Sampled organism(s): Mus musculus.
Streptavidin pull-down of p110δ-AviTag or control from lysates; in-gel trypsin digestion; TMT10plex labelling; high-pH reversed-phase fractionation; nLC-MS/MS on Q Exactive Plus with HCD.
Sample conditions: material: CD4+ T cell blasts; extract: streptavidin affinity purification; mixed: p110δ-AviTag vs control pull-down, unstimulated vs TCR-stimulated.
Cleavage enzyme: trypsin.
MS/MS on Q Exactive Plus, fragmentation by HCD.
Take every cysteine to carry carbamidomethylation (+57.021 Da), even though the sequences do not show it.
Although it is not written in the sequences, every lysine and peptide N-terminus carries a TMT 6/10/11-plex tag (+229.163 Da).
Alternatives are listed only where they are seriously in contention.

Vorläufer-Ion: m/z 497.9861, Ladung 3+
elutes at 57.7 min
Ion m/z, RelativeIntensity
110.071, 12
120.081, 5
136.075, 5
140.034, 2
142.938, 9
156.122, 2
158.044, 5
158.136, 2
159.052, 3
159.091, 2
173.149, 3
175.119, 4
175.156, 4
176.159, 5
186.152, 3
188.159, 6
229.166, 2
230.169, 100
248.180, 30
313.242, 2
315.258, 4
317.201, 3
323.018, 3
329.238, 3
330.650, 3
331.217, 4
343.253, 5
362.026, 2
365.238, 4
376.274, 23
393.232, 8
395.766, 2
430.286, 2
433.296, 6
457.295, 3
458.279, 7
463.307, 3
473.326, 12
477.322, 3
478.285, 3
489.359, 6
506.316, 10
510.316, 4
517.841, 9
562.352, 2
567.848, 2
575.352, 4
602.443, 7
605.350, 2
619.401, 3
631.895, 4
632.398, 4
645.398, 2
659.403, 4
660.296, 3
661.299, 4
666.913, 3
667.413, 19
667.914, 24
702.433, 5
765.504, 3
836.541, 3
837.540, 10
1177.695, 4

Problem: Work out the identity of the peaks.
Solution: 376.274 y1+ +K, 473.326 y2+ +P, 517.841 y5++ +GFK, 575.352 y6++ +D, 343.253 b1+ +L, 458.279 b2+ +D, 510.316 b5++ +GFK, 315.258 a1+, 430.286 a2+, 120.081 imm F, 230.169 tag ion

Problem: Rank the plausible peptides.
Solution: LDGFKPK, 90%

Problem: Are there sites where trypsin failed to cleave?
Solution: None were missed.

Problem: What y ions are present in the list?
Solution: y1, y2, y5 and y6.